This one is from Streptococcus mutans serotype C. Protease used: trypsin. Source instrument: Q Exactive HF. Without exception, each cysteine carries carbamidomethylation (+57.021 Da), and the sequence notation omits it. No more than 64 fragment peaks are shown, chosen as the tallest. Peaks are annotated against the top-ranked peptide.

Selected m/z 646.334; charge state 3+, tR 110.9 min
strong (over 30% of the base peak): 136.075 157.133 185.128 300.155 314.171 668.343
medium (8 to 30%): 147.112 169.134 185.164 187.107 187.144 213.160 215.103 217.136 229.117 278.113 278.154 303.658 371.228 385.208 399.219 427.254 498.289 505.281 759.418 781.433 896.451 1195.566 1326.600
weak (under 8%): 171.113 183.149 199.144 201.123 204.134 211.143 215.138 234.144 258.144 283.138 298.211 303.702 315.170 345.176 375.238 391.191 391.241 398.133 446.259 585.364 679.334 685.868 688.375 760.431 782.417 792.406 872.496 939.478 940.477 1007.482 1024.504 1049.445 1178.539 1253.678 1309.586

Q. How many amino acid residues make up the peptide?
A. Residue count: 17.

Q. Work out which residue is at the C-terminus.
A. Residue: lysine (K).

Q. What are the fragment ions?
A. 136.075 (immonium Y), 147.112 (y1), 157.133 (a2), 185.128 (b2), 185.164 (internal VI-CO), 187.107 (internal DV-CO), 199.144 (internal VV), 201.123 (internal ID-CO), 213.160 (internal VI), 215.103 (internal DV), 229.117 (internal ID), 278.113 (internal YN), 278.154 (y2), 300.155 (b3), 314.171 (internal DVV), 371.228 (a4), 391.241 (y3), 399.219 (b4), 427.254 (internal IDVV), 498.289 (b5), 505.281 (y4), 668.343 (y5), 781.433 (y6), 896.451 (y7), 1007.482 (y8-NH3), 1024.504 (y8), 1178.539 (y10-NH3), 1195.566 (y10), 1309.586 (y11-NH3), 1326.600 (y11)

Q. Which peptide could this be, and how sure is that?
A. AIDVVIMGNQDLYNIMK
Probability: 99%